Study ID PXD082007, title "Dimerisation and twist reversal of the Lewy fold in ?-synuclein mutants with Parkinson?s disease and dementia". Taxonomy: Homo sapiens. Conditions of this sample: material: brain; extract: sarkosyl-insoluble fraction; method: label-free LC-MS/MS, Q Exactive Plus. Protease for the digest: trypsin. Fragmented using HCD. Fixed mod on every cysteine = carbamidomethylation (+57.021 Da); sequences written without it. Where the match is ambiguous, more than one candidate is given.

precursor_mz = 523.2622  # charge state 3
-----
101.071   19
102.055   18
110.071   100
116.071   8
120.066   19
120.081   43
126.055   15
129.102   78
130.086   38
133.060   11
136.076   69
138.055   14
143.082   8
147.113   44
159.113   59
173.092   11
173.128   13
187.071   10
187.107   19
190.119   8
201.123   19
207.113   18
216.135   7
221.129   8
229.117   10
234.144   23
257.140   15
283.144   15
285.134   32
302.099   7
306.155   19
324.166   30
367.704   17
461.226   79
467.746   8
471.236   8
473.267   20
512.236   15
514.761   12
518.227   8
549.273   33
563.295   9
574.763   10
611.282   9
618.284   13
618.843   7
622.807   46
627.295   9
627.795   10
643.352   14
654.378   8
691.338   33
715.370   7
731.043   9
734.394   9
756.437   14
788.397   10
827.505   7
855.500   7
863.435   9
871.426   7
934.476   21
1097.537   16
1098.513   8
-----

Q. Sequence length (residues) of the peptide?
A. It contains 13 residues.

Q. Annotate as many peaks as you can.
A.
147.113 → y1 +K
234.144 → y2 +S
734.394 → y6
367.704 → y6++
863.435 → y7 +E
934.476 → y8 +A
467.746 → y8++
1097.537 → y9 +Y
549.273 → y9++
622.807 → y10++ +F
691.338 → y11++ +H
461.226 → y11+++
187.107 → b2 +SV
324.166 → b3 +H
471.236 → b4 +F
611.282 → b10++
129.102 → y1-H2O
130.086 → y1-NH3
216.135 → y2-H2O
201.123 → y4-NH3++
306.155 → b3-H2O
159.113 → a2
257.140 → int(HF-CO)
285.134 → int(HF)
102.055 → immonium E
110.071 → immonium H
120.081 → immonium F
136.076 → immonium Y

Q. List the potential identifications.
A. SVHFYAECRALSK
Estimated probability: 99%